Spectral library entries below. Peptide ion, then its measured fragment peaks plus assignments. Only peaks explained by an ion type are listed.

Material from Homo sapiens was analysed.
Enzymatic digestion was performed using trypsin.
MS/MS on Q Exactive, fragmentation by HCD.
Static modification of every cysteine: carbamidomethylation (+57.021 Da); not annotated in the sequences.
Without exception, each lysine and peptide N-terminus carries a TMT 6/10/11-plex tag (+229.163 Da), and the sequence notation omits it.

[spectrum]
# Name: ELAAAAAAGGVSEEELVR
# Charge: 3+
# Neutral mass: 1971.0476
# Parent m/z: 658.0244
Mass;RA;Ion
102.055;0.260;imm E
158.092;0.095;y(1)-NH3
175.119;0.481;y(1)
217.082;0.108;int(SE)
230.171;0.437;cleaved tag
257.161;0.074;y(2)-NH3
259.092;0.079;int(EE)
274.189;0.072;y(2)
359.213;0.117;b(1)
387.273;0.074;y(3)
472.298;0.125;b(2)
516.313;0.127;y(4)
543.335;0.261;b(3)
614.373;0.711;b(4)
635.326;0.086;y(13)-H2O++
645.357;0.179;y(5)
685.410;1.000;b(5)
715.364;0.083;y(15)++
756.449;0.597;b(6)
774.401;0.144;y(6)
827.484;0.211;b(7)
861.434;0.552;y(7)
898.525;0.124;b(8)
960.505;0.073;y(8)
1012.571;0.075;b(10)
1017.524;0.171;y(9)
1074.546;0.358;y(10)
1145.584;0.134;y(11)
How sure: high

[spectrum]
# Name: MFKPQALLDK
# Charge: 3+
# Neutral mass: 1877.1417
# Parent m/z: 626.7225
Mass;RA;Ion
230.170;1.000;cleaved tag
333.219;0.065;a(1)
361.210;0.109;b(1)
376.276;0.614;y(1)
433.274;0.098;b(3)++
491.305;0.090;y(2)
508.279;0.066;b(2)
545.830;0.084;b(5)++
581.347;0.088;b(6)++
604.384;0.109;y(3)
637.888;0.058;b(7)++
717.474;0.069;y(4)
751.947;0.052;b(9)++
752.443;0.052;b(9)++ isotope
788.510;0.070;y(5)
1013.622;0.179;y(7)
How sure: high

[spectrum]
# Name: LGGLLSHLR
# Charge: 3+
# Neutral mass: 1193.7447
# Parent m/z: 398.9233
Mass;RA;Ion
110.072;0.343;imm H
158.092;0.039;y(1)-NH3
175.119;0.410;y(1)
197.103;0.032;int(SH-CO)
207.087;0.032;int(SH-H2O)
213.135;0.187;y(3)++
223.156;0.041;int(HL-CO)
225.098;0.305;int(SH)
230.171;0.252;cleaved tag
251.150;0.039;int(HL)
256.651;0.030;y(4)++
271.177;0.074;y(2)-NH3
288.203;0.208;y(2)
315.258;0.110;a(1)
320.172;0.022;int(LSH-H2O)
338.182;0.124;int(LSH)
343.255;0.179;b(1)
408.235;0.045;y(3)-NH3
425.265;0.153;y(3)
429.304;0.179;a(3)
457.298;1.000;b(3)
494.288;0.021;y(4)-H2O
495.268;0.029;y(4)-NH3
512.295;0.558;y(4)
542.387;0.465;a(4)
570.381;0.490;b(4)
625.378;0.195;y(5)
683.464;0.028;b(5)
How sure: high